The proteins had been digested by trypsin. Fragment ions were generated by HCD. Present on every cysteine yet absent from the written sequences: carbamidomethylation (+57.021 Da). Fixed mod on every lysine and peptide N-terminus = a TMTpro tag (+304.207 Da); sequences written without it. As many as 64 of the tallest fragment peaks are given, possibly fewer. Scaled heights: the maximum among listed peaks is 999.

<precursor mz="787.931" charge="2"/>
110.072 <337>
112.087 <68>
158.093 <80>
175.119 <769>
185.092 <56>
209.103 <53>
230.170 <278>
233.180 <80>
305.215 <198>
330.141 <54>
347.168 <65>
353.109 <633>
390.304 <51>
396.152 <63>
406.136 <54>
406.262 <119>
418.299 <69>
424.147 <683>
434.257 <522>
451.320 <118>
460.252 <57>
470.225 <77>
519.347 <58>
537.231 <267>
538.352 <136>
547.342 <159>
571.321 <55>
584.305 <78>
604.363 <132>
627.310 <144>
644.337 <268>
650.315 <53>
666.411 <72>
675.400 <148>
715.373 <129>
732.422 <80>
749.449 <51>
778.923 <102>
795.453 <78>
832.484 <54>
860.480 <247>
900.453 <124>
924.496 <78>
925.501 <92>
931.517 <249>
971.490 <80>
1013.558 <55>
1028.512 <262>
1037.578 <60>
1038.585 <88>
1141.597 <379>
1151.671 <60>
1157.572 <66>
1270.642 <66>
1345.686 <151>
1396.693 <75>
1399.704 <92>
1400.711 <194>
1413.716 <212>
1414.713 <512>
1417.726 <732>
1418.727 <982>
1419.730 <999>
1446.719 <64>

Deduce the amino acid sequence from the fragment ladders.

The precursor appears at m/z 787.931 with charge 2+; its neutral mass is 1573.847 Da.

y ladder, starting at 19.018 for water plus a proton, read from the C-terminus:
y1 175.119: +156.101 = R
y3 347.168: +172.049 = a gap (could be D + G, in either order)
y4 460.252: +113.084 = L/I
y6 644.337: +184.085 = a gap (could be P + S, in either order)
y7 715.373: +71.036 = A
y9 900.453: +185.080 = a gap (could be A + N, or G + Q, in either order)
y10 971.490: +71.037 = A
y11 1028.512: +57.022 = G
y12 1141.597: +113.085 = L/I
From the last y ion to the whole peptide (MH+): 433.26 = E with the terminal +304.21

b ladder from the N-terminus, baseline proton = 1.007:
b1 434.257: +433.250 = E with the terminal +304.21
b2 547.342: +113.085 = L/I
b3 604.363: +57.021 = G
b4 675.400: +71.037 = A
b5 732.422: +57.022 = G
b6 860.480: +128.058 = Q
b7 931.517: +71.037 = A

Together the steps give ELGAGQA(184.085 Da)L(172.049 Da)R, with each open stretch written as its mass. L stands for leucine or isoleucine, which have the same mass.

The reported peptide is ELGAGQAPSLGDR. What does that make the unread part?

PS weighs 184.085, for the gap of 184.085.
GD weighs 172.048, for the gap of 172.049.
The peptide's calculated mass is 1573.838 Da.

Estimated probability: 0.99
Explained peaks: 112.087 = R-NH3 immonium | 158.093 = y1-NH3 | 175.119 = y1 | 305.215 = tag ion | 330.141 = y3-NH3 | 347.168 = y3 | 406.262 = a1 | 434.257 = b1 | 460.252 = y4 | 470.225 = int. PSLGD | 519.347 = a2 | 547.342 = b2 | 604.363 = b3 | 627.310 = y6-NH3 | 644.337 = y6 | 675.400 = b4 | 715.373 = y7 | 732.422 = b5 | 778.923 = prec-H2O²⁺ | 832.484 = a6 | 860.480 = b6 | 900.453 = y9 | 931.517 = b7 | 971.490 = y10 | 1028.512 = y11 | 1141.597 = y12